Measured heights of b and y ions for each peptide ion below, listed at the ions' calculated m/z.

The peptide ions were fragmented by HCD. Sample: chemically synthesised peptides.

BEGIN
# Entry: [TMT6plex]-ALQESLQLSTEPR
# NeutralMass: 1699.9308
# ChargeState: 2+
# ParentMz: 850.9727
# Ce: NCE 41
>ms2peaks
(175.12, 290) (y1)
(272.17, 999) (y2)
(301.21, 500) (b1)
(401.21, 20) (y3)
(414.29, 260) (b2)
(502.26, 30) (y4)
(542.35, 230) (b3)
(589.29, 60) (y5)
(671.39, 240) (b4)
(702.38, 50) (y6)
(758.42, 310) (b5)
(830.44, 40) (y7)
(871.51, 150) (b6)
(943.52, 30) (y8)
(999.57, 170) (b7)
(1030.55, 100) (y9)
(1112.65, 30) (b8)
(1159.60, 50) (y10)
(1199.68, 10) (b9)
(1287.65, 50) (y11)
(1400.74, 50) (y12)
END

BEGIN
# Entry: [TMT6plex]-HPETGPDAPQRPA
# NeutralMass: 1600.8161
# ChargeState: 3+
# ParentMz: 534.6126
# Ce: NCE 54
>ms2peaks
(184.12, 60) (b1(2+))
(187.11, 150) (y2)
(232.64, 20) (b2(2+))
(284.66, 20) (y5(2+))
(297.17, 30) (b3(2+))
(343.21, 60) (y3)
(367.23, 999) (b1)
(464.28, 20) (b2)
(471.27, 80) (y4)
(568.32, 200) (y5)
(593.32, 40) (b3)
(639.36, 160) (y6)
(754.38, 40) (y7)
END

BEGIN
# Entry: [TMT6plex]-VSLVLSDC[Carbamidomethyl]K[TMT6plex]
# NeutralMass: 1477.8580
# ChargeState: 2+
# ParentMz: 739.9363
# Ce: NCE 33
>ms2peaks
(329.24, 599) (b1)
(376.28, 200) (y1)
(416.27, 400) (b2)
(529.35, 533) (b3)
(536.31, 999) (y2)
(628.42, 599) (b4)
(651.33, 133) (y3)
(738.37, 533) (y4)
(741.51, 400) (b5)
(828.54, 133) (b6)
(851.45, 466) (y5)
(943.57, 400) (b7)
(950.52, 200) (y6)
(1063.60, 67) (y7)
(1150.63, 333) (y8)
END

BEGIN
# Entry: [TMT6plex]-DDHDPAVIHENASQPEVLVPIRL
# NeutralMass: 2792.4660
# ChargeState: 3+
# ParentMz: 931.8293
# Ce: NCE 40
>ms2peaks
(132.10, 10) (y1)
(288.20, 40) (y2)
(299.15, 70) (b3(2+))
(345.20, 230) (b1)
(356.66, 559) (b4(2+))
(405.18, 390) (b5(2+))
(440.70, 659) (b6(2+))
(460.22, 420) (b2)
(490.24, 190) (b7(2+))
(498.34, 240) (y4)
(546.78, 50) (b8(2+))
(597.28, 150) (b3)
(597.41, 100) (y5)
(615.31, 60) (b9(2+))
(679.83, 70) (b10(2+))
(710.49, 50) (y6)
(712.31, 999) (b4)
(736.85, 50) (b11(2+))
(772.37, 30) (b12(2+))
(809.36, 40) (b5)
(809.56, 90) (y7)
(815.89, 20) (b13(2+))
(880.40, 210) (b6)
(938.60, 30) (y8)
(979.47, 210) (b7)
(1035.66, 250) (y9)
(1092.55, 120) (b8)
(1163.71, 40) (y10)
(1250.75, 60) (y11)
(1321.78, 40) (y12)
(1435.83, 80) (y13)
(1564.87, 50) (y14)
(1701.93, 30) (y15)
END

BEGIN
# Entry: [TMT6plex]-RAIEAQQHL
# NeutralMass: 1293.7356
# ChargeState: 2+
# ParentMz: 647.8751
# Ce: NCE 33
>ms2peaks
(269.16, 589) (y2)
(386.27, 70) (b1)
(397.22, 50) (y3)
(449.77, 90) (b6(2+))
(513.80, 659) (b7(2+))
(570.39, 50) (b3)
(582.33, 999) (b8(2+))
(596.32, 100) (y5)
(699.44, 150) (b4)
(770.47, 60) (b5)
(898.53, 230) (b6)
(909.48, 30) (y8)
(1026.59, 639) (b7)
END

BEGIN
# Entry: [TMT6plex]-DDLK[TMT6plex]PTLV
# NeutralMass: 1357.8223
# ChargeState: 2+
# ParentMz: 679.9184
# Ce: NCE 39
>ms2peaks
(231.17, 100) (y2)
(345.20, 689) (b1)
(429.27, 140) (y4)
(460.22, 999) (b2)
(465.79, 889) (b4(2+))
(514.31, 90) (b5(2+))
(564.84, 579) (b6(2+))
(573.31, 260) (b3)
(621.38, 370) (b7(2+))
(786.53, 110) (y5)
(899.61, 160) (y6)
(930.57, 80) (b4)
(1014.64, 160) (y7)
(1128.67, 10) (b6)
END

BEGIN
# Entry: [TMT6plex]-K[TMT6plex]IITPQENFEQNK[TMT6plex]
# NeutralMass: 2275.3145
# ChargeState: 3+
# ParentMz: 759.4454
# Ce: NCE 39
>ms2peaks
(294.22, 789) (b1(2+))
(350.76, 869) (b2(2+))
(376.28, 559) (y1)
(407.30, 869) (b3(2+))
(457.83, 589) (b4(2+))
(490.32, 470) (y2)
(506.35, 40) (b5(2+))
(570.38, 200) (b6(2+))
(587.43, 999) (b1)
(618.38, 320) (y3)
(634.90, 90) (b7(2+))
(691.92, 70) (b8(2+))
(700.51, 470) (b2)
(747.42, 230) (y4)
(813.60, 400) (b3)
(894.49, 100) (y5)
(914.64, 270) (b4)
(1008.53, 70) (y6)
(1137.57, 40) (y7)
(1139.76, 30) (b6)
(1362.69, 60) (y9)
END